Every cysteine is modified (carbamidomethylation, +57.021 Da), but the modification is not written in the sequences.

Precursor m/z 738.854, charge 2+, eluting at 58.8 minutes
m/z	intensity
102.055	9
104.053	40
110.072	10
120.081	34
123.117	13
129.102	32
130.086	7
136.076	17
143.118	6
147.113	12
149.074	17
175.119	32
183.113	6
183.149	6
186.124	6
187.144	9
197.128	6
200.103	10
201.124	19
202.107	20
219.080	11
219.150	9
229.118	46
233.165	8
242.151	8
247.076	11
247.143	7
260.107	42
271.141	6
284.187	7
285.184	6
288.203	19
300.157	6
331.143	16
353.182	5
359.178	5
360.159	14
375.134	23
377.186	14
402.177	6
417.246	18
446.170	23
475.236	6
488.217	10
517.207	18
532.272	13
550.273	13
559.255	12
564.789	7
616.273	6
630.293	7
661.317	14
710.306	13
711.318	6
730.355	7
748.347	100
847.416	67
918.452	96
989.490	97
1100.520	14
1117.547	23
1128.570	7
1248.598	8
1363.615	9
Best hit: IDMQAAVSEDELR, 99%
Modified residues: none; Bonds covered: 12 of 12; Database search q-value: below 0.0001; Organism: Ectocarpus siliculosus; Neutral mass: 1475.693 Da; Order not shown by the fragments: none
Fragment ions: y1 175.119, y2 288.203, y3 417.246, y4 532.272, y5 661.317, y6 748.347, y7 847.416, y8 918.452, y9 989.490, y10 1117.547, y11 1248.598, y12 1363.615, b2 229.118, b3 360.159, b4 488.217, b5 559.255, b6 630.293, y10-NH3 1100.520, y10-H2O²⁺ 550.273, a2 201.124, internal QA 200.103, internal DM-CO 219.080, internal AAV 242.151, internal DM 247.076, internal MQ 260.107, internal QAA 271.141, internal MQA 331.143, internal DMQ 375.134, internal MQAA 402.177, internal DMQA 446.170, Imm-E 102.055, Imm-M 104.053

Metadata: The sample material stems from Ectocarpus siliculosus. Sample details: strain: Ec32; material: histones from isolated nuclei; extract: acid-extracted histones, SDS-PAGE gel band, protease digest. The digest was prepared with trypsin. Note that the data were acquired on Q Exactive HF-X with HCD fragmentation.